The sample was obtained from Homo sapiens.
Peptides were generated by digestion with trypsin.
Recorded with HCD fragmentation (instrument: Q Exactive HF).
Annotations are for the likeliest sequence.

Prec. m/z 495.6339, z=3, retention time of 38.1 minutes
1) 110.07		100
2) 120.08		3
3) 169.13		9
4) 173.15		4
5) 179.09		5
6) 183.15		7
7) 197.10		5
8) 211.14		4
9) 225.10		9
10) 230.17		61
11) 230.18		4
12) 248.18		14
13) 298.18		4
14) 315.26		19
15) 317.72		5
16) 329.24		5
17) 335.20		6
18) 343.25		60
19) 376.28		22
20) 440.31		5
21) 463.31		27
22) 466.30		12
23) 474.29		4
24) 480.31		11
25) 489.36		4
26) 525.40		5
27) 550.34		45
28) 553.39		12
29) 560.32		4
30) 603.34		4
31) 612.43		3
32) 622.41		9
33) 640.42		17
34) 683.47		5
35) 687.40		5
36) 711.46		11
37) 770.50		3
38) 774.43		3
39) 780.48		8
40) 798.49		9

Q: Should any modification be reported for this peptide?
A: Yes. Modification entry: a TMT 6/10/11-plex tag on the N-terminus and a TMT 6/10/11-plex tag on K10.

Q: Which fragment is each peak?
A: immonium H at 110.07 | internal-PI-CO at 183.15 | internal-SH-CO at 197.10 | internal-PI at 211.14 | internal-SH at 225.10 | intact tag at 230.17 | internal-PIS at 298.18 | a1 at 315.26 | y4-H2O^2 at 335.20 | b1 at 343.25 | y1 at 376.28 | b2 at 440.31 | y2 at 463.31 | a3 at 525.40 | y3 at 550.34 | b3 at 553.39 | a4 at 612.43 | b4-H2O at 622.41 | b4 at 640.42 | a5 at 683.47 | y4 at 687.40 | b5 at 711.46 | a6 at 770.50 | y5 at 774.43 | b6-H2O at 780.48 | b6 at 798.49

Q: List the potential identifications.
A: (+229.16)-LPISASHSSK(+229.16) - 99%

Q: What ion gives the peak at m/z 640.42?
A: m/z 640.42 represents b4, namely the first 4 residues (LPIS), charge 1+.

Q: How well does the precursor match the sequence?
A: Theoretical m/z 495.6328; mass error +2.3 ppm.

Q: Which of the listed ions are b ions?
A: b1, b2, b3, b4, b5 and b6.

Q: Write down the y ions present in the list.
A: y1, y2, y3, y4 and y5.